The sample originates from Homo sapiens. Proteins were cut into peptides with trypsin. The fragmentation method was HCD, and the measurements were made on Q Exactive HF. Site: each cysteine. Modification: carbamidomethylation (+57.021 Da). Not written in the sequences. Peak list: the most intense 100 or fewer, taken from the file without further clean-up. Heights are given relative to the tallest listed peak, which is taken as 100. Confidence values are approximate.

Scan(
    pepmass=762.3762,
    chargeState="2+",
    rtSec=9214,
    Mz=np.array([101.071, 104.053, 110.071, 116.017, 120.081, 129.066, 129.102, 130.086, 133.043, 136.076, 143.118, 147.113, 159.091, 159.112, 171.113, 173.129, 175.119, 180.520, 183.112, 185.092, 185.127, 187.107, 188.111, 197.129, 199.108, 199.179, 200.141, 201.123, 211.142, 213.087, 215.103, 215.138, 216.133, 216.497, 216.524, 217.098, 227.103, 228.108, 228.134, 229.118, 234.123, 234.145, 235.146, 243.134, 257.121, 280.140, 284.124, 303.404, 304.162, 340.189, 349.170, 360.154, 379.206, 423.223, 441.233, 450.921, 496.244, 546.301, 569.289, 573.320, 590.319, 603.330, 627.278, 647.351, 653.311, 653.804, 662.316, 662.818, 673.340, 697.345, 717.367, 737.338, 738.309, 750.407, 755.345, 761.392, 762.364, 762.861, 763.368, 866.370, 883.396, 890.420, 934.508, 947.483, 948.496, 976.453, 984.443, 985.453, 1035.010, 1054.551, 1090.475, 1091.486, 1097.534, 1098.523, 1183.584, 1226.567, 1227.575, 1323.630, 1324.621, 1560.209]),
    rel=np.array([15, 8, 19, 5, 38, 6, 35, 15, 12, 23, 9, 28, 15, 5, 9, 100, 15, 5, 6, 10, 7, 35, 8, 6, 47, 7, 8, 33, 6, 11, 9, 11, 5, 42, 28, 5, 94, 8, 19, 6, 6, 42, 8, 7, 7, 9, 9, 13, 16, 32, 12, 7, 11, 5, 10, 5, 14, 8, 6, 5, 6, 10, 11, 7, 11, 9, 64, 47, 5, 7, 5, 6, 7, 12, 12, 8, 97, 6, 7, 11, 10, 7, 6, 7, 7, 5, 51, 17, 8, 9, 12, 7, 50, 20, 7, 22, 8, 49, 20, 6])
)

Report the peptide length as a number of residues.
Residue count: 13.

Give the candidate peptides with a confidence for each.
TVPELTQQMFDSK - confident

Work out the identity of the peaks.
101.071: imm(Q), 104.053: imm(M), 120.081: imm(F), 129.102: y1-H2O, 130.086: y1-NH3, 147.113: y1, 173.129: a2, 183.112: b2-H2O, 197.129: VP internal, 199.108: PE-CO internal, 201.123: b2, 215.138: LT internal, 216.133: y2-H2O, 227.103: PE internal, 228.108: PE internal 13C, 234.145: y2, 235.146: y2 13C, 243.134: EL internal, 340.189: PEL internal, 349.170: y3, 441.233: PELT internal, 496.244: y4, 569.289: PELTQ internal, 627.278: y5, 653.311: y11-H2O(2+), 653.804: y11-NH3(2+), 662.316: y11(2+), 662.818: y11(2+) 13C, 737.338: y6-H2O, 738.309: y6-NH3, 755.345: y6, 866.370: y7-NH3, 883.396: y7, 984.443: y8, 985.453: y8 13C, 1097.534: y9, 1226.567: y10, 1227.575: y10 13C, 1323.630: y11

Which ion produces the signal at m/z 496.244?
m/z 496.244 corresponds to y4, i.e. the last 4 residues (FDSK), charge 1+.